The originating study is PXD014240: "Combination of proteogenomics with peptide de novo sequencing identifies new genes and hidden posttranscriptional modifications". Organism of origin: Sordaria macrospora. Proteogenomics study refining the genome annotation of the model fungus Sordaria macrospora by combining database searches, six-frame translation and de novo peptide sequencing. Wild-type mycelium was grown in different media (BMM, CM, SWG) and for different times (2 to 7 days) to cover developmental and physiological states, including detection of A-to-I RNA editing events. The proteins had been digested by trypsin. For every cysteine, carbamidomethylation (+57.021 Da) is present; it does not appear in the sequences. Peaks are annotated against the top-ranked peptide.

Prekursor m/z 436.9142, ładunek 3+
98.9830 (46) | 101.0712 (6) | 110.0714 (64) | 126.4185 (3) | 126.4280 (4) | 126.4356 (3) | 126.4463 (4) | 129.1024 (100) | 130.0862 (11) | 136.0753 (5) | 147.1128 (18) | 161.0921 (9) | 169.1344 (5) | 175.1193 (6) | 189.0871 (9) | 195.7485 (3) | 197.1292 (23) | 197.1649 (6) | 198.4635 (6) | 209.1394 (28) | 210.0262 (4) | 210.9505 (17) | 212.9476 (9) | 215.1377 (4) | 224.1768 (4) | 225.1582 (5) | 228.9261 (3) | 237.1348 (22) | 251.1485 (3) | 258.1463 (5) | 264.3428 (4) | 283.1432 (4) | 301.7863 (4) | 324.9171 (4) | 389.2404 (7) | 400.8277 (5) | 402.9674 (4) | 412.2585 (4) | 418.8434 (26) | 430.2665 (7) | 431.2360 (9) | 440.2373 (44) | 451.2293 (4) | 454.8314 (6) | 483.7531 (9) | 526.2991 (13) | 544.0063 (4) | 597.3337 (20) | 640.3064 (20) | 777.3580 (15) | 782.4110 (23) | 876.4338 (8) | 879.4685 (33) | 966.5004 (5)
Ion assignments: 147.1128 y1; 389.2404 y3; 526.2991 y4; 597.3337 y5; 782.4110 y7; 879.4685 y8; 440.2373 y8++; 966.5004 y9; 483.7531 y9++; 430.2665 b4; 129.1024 y1-H2O; 130.0862 y1-NH3; 258.1463 y2-H2O; 224.1768 b2-H2O; 225.1582 b2-NH3; 412.2585 b4-H2O; 431.2360 prec-NH3+++; 451.2293 internal AHLE; 101.0712 imm(Q); 110.0714 imm(H)
Call: KLTSPGQAHLEK
Confidence: near certain, 99%
Runners-up: none close
Modifications: none
Formula: C57H97N17O18
Calculated mass: 1307.7197 Da
Error: +0.8 ppm
Cleavages seen: 7 of 11
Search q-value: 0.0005
Organism: Sordaria macrospora
Cleavage: one end was not made by the enzyme